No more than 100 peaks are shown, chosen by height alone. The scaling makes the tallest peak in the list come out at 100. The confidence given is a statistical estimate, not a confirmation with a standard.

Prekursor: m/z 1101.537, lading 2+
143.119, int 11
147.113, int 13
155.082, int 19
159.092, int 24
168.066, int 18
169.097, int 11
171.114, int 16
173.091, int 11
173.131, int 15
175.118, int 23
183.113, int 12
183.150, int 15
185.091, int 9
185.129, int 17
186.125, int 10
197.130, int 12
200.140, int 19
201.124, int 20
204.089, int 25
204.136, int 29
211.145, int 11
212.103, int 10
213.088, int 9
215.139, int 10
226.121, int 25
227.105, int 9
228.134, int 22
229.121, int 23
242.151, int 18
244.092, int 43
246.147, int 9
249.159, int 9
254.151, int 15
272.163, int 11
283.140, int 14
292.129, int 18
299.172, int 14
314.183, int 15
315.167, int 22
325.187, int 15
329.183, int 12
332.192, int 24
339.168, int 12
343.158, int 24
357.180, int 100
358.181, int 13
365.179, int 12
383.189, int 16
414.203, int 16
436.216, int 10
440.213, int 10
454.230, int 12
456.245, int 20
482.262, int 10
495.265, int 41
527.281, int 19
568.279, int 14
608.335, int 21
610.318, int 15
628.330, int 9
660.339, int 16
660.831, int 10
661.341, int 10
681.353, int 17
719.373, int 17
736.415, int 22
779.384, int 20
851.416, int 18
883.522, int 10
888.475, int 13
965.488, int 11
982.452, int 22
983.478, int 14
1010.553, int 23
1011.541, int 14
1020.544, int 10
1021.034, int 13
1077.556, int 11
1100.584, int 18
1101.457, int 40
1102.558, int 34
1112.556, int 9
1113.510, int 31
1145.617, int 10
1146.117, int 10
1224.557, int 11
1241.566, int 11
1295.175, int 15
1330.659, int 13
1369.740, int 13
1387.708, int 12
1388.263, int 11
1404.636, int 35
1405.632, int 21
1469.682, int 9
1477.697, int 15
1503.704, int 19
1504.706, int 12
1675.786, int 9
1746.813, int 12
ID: LDQVATAVYQMMDQLYQGK, probability 99%
PTMs: none | Matched intensity: 41% | Cleavages seen: 16 of 18 | Source protein: Izumo sperm-egg fusion protein 4 (IZUMO4, Q1ZYL8) | Position in protein: 77-95
Assigned peaks: 147.113 y1; 186.125 y2-H2O; 201.124 a2; 204.136 y2; 229.121 b2; 254.151 int(VAT-H2O); 272.163 int(VAT); 299.172 int(QVA); 314.183 y3-H2O; 315.167 y3-NH3; 329.183 a3; 332.192 y3; 339.168 b3-H2O; 357.180 b3; 358.181 b3 13C; 456.245 b4; 495.265 y4; 527.281 b5; 608.335 y5; 610.318 b6-H2O; 628.330 b6; 681.353 b7-H2O; 719.373 y6-NH3; 851.416 y7; 982.452 y8; 1113.510 y9; 1224.557 y10-NH3; 1241.566 y10; 1404.636 y11; 1405.632 y11 13C; 1503.704 y12; 1504.706 y12 13C; 1675.786 y14; 1746.813 y15

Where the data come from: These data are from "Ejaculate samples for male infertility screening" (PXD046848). Sample source (organism): Homo sapiens. Experimental condition: material: spermatozoa; clinical group: healthy normozoospermic fertile. Enzymatic digestion was performed using trypsin. MS used: Q Exactive HF.